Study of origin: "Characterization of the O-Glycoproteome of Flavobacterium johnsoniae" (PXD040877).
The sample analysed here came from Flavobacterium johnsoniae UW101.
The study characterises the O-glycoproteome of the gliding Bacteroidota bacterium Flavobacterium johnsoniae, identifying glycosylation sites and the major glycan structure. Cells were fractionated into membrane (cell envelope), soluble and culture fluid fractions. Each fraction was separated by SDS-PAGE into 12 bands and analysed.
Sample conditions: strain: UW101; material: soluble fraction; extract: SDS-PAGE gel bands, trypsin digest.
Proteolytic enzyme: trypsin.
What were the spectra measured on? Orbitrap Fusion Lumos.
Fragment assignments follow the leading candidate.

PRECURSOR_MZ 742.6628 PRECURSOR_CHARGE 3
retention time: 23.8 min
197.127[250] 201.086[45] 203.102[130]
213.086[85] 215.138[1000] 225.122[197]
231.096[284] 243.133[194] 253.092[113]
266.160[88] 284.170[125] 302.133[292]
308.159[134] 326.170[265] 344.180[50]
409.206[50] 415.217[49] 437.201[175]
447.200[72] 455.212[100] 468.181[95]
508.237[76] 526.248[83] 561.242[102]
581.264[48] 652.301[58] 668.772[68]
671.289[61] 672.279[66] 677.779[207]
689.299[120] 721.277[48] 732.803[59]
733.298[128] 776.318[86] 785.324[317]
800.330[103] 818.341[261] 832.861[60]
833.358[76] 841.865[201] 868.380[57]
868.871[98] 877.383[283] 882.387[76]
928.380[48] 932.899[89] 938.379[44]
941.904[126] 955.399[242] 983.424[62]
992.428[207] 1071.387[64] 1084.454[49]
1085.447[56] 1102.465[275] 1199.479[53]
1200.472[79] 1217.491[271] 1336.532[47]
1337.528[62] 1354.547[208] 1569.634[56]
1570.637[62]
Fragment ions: y2 +HK at 284.170; y3 +M[+31.9898] at 447.200; y4 +N at 561.242; y5 +Q at 689.299; y6 +E at 818.341; y7 +H at 955.399; y8 +F at 1102.465; y9 +D at 1217.491; y10 +H at 1354.547; y10 2+ at 677.779; y12 +SQ at 1569.634; y12 2+ at 785.324; y13 2+ +L at 841.865; y14 2+ +A at 877.383; y15 2+ +E at 941.904; y16 2+ +T at 992.428; b2 +EL at 243.133; b3 +T at 344.180; y2-H2O at 266.160; y5-NH3 at 672.279; y6-H2O at 800.330; y7-NH3 at 938.379; y8-H2O at 1084.454; y8-NH3 at 1085.447; y9-H2O at 1199.479; y9-NH3 at 1200.472; y10-H2O at 1336.532; y10-NH3 at 1337.528; y10-H2O 2+ at 668.772; y11-H2O 2+ at 732.803; y11-NH3 2+ at 733.298; y12-H2O 2+ at 776.318; y13-H2O 2+ at 832.861; y13-NH3 2+ at 833.358; y14-H2O 2+ at 868.380; y14-NH3 2+ at 868.871; y15-H2O 2+ at 932.899; y16-H2O 2+ at 983.424; b2-H2O at 225.122; b3-H2O at 326.170; b4-H2O at 455.212; b5-H2O at 526.248; a2 at 215.138; internal-EA at 201.086; internal-TE-CO at 203.102; internal-TE-H2O at 213.086; internal-TE at 231.096; internal-HD at 253.092; internal-TEA at 302.133; internal-LTEA at 415.217; internal-SQHD at 468.181; y12 iso1 at 1570.637
Proposed sequence: ELTEALSQHDFHEQNM[+31.9898]HK
How sure: 90%
PTMs: dioxidation on M16 | Intensity explained: 87% | Bond coverage: 14 of 17 | Protein's organism: Flavobacterium johnsoniae | Residues whose order the peaks leave open: E1-L2, S7-Q8, H17-K18